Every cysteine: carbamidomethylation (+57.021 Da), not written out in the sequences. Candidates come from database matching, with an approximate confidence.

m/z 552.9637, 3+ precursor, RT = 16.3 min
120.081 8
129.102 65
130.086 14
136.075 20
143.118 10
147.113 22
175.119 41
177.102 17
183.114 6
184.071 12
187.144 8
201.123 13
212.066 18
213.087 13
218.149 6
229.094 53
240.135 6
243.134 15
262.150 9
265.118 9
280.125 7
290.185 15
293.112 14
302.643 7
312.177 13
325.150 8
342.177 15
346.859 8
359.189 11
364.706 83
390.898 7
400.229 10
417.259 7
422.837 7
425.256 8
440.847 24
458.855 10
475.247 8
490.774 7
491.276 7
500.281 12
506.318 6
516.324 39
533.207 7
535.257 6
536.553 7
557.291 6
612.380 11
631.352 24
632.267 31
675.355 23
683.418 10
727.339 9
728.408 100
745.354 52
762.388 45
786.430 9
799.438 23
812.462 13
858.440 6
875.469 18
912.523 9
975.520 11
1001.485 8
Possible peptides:
  CKDEVLLAPDVNKR	0.98
Modified residues: only the fixed ones; Elemental formula: C70H121N21O23S; Calculated mass: 1655.8665 Da; Matched intensity: 39%; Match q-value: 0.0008; Protein's organism: Anncaliia algerae; Measured neutral mass: 1655.869 Da
Assigned peaks: 175.119 y1 | 364.706 y6(2+) | 400.229 y7(2+) | 417.259 y3 | 516.324 y4 | 533.207 b4 | 631.352 y5 | 632.267 b5 | 727.339 b6-H2O | 728.408 y6 | 745.354 b6 | 799.438 y7 | 858.440 b7 | 912.523 y8

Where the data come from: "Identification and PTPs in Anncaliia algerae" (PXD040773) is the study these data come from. The material is from Anncaliia algerae. The study sought new polar tube proteins of the microsporidian Anncaliia algerae. Polar tubes were purified from germinated spores, and their proteins were extracted in three ways (total extract, SDS extract, and sequential SDS then DTT extract) and identified by LC-MS/MS. Sample conditions: material: purified polar tubes from germinated spores; extract: total extract: 2.5% SDS with 100 mM DTT. The protease used was trypsin. Instrument: Q Exactive HF (fragmentation by HCD).